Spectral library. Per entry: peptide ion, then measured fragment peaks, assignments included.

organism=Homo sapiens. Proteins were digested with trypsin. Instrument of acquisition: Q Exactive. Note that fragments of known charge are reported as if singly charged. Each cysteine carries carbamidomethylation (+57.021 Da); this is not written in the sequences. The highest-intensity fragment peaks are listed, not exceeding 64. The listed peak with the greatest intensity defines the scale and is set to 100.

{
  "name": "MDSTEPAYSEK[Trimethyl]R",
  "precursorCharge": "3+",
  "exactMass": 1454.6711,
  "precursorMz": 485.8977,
  "productMz": [102.0555,104.0534,110.0717,112.0874,115.0871,116.0713,129.1027,130.0865,131.0819,136.0758,141.1023,147.1127,158.0928,161.0025,169.0973,171.0767,174.0585,175.1192,201.0697,201.1237,219.0799,221.0061,247.0750,254.1267,268.0930,286.1034,314.1562,314.9924,322.1884,345.2618,403.2052,408.9799,474.2433,544.3067,585.3130,602.2990,613.3693,639.8514,707.3693,736.3877,778.4123,875.4636,892.4895,1003.5231,1021.5287,1042.5946,1122.5803,1139.6479,1165.5995,1173.5933,1191.6003,1209.6127,1250.6874,1253.6736,1296.6837,1306.6277,1324.6382,1364.7410,1365.7198,1393.7520,1407.7389,1409.7920,1435.7698,1452.7982],
  "relInt": [3,33,8,7,5,3,9,3,5,4,4,3,5,5,5,4,8,13,8,5,7,3,9,3,3,3,5,11,3,4,3,3,3,3,3,4,5,3,4,7,3,15,64,3,8,7,16,42,3,3,6,80,3,3,10,16,55,4,6,4,11,36,8,100],
  "assignment": ["immonium E","immonium M","","immonium R-NH3","","","","","","immonium Y","internal-PA-CO","","y1-NH3","","internal-PA","","","y1","","","a2","","b2","","","","","","","y2","","","","y4-NH3","","","","","y5-NH3","","y6-NH3","y7-NH3","y7","y8-H2O","y8","","y9","","","","y10-H2O","y10","","","","y11-H2O","y11","","","","","","",""]
}
Match probability: 0.90